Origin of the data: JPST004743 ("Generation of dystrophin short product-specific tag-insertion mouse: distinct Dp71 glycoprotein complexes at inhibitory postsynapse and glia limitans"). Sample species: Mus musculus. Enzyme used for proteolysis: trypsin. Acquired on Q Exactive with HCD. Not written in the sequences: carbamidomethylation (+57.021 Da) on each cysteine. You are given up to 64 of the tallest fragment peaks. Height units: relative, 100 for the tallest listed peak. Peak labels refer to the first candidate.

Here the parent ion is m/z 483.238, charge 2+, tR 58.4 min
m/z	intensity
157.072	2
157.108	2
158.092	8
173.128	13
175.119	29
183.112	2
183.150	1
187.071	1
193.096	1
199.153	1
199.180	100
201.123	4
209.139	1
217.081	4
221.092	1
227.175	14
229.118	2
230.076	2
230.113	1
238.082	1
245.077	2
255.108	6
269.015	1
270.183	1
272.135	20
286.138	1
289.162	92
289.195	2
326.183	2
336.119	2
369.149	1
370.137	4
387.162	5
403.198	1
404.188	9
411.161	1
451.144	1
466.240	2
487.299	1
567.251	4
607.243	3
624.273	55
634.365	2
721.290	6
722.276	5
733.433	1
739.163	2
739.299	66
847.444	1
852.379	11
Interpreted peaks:
199.18  a2
289.16  y2
739.30  y6
624.27  y5
175.12  y1
272.14  y2-NH3
227.18  b2
852.38  y7
404.19  y3
158.09  y1-NH3
721.29  y6-H2O
722.28  y6-NH3
387.16  y3-NH3
201.12  LD-CO internal
567.25  y4
607.24  y5-NH3
336.12  DGY internal
230.08  DN internal
157.11  y1-H2O
229.12  LD internal
286.14  LDG internal
193.10  GY-CO internal
451.14  DGYD internal
221.09  GY internal
Proposed peptide: LLDGYDNR
Chance of being right: 99%
Explained intensity: 89%; Bond coverage: 7 of 7